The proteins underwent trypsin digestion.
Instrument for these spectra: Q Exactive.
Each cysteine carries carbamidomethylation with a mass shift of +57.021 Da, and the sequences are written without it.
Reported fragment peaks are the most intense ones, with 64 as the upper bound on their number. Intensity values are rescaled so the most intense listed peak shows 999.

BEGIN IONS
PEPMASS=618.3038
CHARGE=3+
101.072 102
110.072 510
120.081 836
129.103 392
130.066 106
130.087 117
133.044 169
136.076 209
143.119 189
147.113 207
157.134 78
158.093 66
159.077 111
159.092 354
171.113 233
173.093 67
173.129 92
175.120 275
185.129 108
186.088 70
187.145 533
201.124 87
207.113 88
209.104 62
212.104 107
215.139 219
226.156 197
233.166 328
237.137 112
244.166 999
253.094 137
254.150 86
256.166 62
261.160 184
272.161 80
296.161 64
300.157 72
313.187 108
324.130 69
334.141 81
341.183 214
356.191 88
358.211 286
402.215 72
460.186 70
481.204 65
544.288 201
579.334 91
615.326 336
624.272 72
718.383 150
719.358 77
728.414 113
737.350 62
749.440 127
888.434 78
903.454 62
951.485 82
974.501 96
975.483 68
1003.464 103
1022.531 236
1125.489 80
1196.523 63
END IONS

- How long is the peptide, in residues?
  Number of residues: 17.

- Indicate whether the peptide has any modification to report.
  Negative.

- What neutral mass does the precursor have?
  Mass (neutral) 1851.890 Da, computed as (m/z − 1.00728) × 3.

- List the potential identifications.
  LGTAAAHDIDCLAWNPK
Assignment confidence: almost certain

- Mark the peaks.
  244.166  y2+
110.072  imm(H)
129.103  y1-H2O+
159.092  imm(W)
615.326  y5+
358.211  y3+
171.113  b2+
341.183  y3-NH3+
147.113  y1+
544.288  y4+
226.156  y2-H2O+
143.119  a2+
133.044  imm(C(cam))
253.094  internal HD
130.087  y1-NH3+
728.414  y6+
159.077  internal GT
185.129  internal LA
212.104  internal NP
1003.464  y8+
356.191  y6-NH3++
254.150  b3-H2O+
272.161  b3+
1125.489  b11+
157.134  internal LA-CO
888.434  y7+
719.358  b8-H2O+
460.186  internal DCLA
324.130  internal AHD
173.093  internal TA
481.204  internal HDID
209.104  internal AH
737.350  b8+

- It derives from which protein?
  Protein transport protein sec31 (sec31, Q873A1), residues 158 to 174.